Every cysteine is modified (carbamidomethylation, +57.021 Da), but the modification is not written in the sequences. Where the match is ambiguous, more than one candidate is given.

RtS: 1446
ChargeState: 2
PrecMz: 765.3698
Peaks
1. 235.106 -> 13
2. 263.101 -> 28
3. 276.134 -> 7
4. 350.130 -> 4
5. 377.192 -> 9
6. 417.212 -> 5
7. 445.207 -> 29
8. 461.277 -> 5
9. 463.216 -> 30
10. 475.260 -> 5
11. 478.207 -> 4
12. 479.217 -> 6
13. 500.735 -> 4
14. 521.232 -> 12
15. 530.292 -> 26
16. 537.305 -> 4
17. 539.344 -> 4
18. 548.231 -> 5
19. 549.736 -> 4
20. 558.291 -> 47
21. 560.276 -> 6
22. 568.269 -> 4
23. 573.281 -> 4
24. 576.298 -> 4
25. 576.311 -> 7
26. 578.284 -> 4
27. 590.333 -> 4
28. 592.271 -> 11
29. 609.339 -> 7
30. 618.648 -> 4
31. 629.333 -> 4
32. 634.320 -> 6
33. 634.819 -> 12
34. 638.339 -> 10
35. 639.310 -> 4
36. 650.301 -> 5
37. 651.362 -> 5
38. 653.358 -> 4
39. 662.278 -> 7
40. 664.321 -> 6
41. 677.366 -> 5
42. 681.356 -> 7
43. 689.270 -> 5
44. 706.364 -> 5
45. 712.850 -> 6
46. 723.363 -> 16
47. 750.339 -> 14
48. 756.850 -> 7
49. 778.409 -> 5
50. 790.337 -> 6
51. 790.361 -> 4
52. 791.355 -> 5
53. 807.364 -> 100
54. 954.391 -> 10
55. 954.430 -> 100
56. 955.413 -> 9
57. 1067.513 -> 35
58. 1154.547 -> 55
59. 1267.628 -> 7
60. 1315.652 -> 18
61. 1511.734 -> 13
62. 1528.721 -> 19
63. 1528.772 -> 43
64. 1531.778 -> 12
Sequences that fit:
1. DFLSLFGTQENMK | 99%
Elemental formula: C68H104N16O22S
Theoretical neutral mass: 1528.7232 Da
Mass error: +1.2 ppm
Matched intensity: 58%
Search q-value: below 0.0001
Protein match: Efflux transporter, RND family, MFP subunit (Amuc_2029, B2UP68)
Residues: 225-237
Protein's organism: Akkermansia muciniphila
Measured neutral mass: 1528.725 Da
Order not fixed by the main ion series: D1-F2, T8-Q9, E10-K13
Peak identities:
- y4, 521.23
- y6, 750.34
- y7, 807.36
- y8, 954.43
- y9, 1067.51
- y10, 1154.55
- y11, 1267.63
- y11++, 634.32
- b2, 263.10
- b4, 463.22
- b5, 576.30
- b6, 723.36
- y7-NH3, 790.34
- b4-H2O, 445.21
- b5-H2O, 558.29
- a2, 235.11
- parent-NH3++, 756.85

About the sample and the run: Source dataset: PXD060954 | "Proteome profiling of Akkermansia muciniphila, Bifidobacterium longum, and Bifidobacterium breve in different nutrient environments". Organism: Akkermansia muciniphila ATCC BAA-835. The study asks how glycans shape growth and protein expression of Akkermansia muciniphila, Bifidobacterium breve and Bifidobacterium longum in monoculture and pairwise co-culture. Cultures were grown anaerobically for 24 h in BHI base medium alone or with glucose + N-acetylglucosamine, mucin or arabinoxylan, with three biological replicates each, and analysed by label-free proteomics. Conditions of this sample: strain: ATCC BAA-835; treatment: monoculture; medium: BHI base medium; material: cell pellet; time: 24 h. Enzymatic digestion was performed using trypsin. The experiment used timsTOF Pro as its mass spectrometer.